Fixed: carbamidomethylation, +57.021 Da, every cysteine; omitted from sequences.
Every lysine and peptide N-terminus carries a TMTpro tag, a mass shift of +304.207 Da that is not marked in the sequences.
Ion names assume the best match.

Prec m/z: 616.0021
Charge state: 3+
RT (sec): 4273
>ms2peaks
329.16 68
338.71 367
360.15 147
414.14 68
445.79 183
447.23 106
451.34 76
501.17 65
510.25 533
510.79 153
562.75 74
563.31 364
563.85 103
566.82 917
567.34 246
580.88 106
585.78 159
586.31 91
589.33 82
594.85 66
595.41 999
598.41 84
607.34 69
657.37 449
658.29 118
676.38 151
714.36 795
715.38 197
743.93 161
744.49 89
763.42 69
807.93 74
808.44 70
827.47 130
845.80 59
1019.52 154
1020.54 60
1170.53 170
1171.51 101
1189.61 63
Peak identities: y4+ (360.15), y5+ +S (447.23), y7+ +PL (657.37), y7++ (329.16), y8+ +G (714.36), y9+ +L (827.47), y9++ (414.14), b7++ (445.79), b8+ +E (1019.52), b8++ (510.25), b9++ +L (566.82), b10+ +G (1189.61), b10++ (595.41), b13++ +PLS (743.93), b15++ +GA (807.93), b10-H2O++ (586.31), b14-H2O++ (763.42), y7+ isotope (658.29), y8+ isotope (715.38), b8+ isotope (1020.54)
Possible sequences:
1. LTADGGAELGPLSGAGR (strong, 90%)
PTMs: only the fixed ones; Elemental formula: C72[13C]7H133N21[15N]2O27; Mass error: -3.9 ppm; Share of listed intensity explained: 67%; From protein: Beta-lactamase (KY5_4029c, A0A291QC29); Residues: 375-391; Species: Streptomyces formicae; Order taken from the database: L1-A7, P11-L12, G14-A15, G16-R17

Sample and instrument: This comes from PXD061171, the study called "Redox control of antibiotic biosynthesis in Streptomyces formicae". Material from Streptomyces formicae was analysed. Experimental condition: material: whole-cell biomass; medium: SFM agar; time: 5 days growth. Proteolysis was carried out with trypsin. Mass spectrometer Orbitrap Eclipse, fragmentation CID. Fragment masses are of low resolution, good to about 0.5 m/z.